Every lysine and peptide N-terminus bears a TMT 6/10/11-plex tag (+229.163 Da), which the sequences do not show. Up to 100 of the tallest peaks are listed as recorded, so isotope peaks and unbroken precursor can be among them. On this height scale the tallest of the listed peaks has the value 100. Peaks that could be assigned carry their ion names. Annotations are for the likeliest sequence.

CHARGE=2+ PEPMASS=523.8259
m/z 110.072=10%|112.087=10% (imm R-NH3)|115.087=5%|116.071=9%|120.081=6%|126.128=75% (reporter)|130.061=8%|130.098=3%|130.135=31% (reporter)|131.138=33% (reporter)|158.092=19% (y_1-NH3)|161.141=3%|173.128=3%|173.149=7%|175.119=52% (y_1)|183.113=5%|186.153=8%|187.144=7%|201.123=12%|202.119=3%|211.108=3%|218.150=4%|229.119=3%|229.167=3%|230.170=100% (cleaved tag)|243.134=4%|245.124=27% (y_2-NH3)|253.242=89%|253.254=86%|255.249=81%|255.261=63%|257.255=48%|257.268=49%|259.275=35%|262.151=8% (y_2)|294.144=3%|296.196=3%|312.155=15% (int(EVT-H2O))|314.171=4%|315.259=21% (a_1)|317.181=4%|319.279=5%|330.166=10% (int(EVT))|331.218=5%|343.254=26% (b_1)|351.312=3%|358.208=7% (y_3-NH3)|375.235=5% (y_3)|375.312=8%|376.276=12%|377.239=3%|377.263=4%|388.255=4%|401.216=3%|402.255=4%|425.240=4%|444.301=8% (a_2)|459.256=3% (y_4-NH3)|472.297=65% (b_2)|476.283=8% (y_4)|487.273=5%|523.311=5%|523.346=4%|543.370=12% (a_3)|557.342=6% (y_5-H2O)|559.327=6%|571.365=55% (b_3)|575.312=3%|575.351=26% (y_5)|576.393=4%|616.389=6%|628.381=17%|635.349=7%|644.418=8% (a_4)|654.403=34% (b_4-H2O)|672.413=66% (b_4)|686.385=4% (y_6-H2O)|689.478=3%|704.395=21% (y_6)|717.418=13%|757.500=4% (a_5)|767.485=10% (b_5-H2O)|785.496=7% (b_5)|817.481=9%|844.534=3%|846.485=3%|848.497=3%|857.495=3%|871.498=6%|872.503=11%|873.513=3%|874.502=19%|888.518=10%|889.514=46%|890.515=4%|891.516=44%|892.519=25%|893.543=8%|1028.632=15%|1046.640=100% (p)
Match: IEVTISR
Est. probability: 0.99
Runners-up: none
Elemental formula: C43[13C]4H84N11[15N]O14 | Calculated mass: 1045.6334 Da | Mass error: +3.6 ppm | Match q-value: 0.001 | Protein: dihydropyrimidinase (KIW84_020585, A0A9D4Y6S0)

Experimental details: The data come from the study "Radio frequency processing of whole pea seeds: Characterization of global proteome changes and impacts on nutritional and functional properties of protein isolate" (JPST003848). The material is from Lathyrus oleraceus subsp. oleraceus. Sample conditions: material: seed protein isolate. The protein sample was treated with trypsin for digestion. Instrument | Q Exactive.